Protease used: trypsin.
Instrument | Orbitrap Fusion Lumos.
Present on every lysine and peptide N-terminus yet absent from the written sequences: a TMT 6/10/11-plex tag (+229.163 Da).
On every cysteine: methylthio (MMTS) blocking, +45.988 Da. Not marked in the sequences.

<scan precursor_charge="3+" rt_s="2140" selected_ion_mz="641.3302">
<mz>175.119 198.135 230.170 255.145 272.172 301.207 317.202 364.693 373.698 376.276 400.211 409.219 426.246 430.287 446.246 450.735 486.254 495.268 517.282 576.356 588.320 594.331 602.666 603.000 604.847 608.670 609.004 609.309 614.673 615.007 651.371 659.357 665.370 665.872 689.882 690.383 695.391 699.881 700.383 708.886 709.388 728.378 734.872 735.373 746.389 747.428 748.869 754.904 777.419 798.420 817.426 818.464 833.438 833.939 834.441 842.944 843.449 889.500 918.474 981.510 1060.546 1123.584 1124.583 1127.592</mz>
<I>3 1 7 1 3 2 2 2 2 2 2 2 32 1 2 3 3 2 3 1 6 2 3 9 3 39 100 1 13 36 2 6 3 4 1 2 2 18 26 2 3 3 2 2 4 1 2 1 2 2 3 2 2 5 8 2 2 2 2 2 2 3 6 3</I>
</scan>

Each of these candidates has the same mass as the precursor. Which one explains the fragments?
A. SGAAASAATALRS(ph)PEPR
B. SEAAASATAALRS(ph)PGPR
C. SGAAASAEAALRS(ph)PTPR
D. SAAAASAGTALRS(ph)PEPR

B fits best.

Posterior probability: 99%
Peak labels: [(175.119, "y1"), (230.170, "intact tag"), (255.145, "y2-17"), (272.172, "y2"), (317.202, "b1"), (409.219, "y4-17"), (426.246, "y4"), (446.246, "b2"), (495.268, "y5-98"), (517.282, "b3"), (588.320, "b4"), (608.670, "parent-98^3"), (651.371, "y6-98"), (659.357, "b5"), (665.370, "b12^2"), (665.872, "b12^2 13C"), (689.882, "y15-98^2"), (690.383, "y15-98^2 13C"), (699.881, "b13-98^2"), (700.383, "b13-98^2 13C"), (728.378, "b6-18"), (746.389, "b6"), (748.869, "b13^2"), (817.426, "b7"), (918.474, "b8"), (1060.546, "b10")]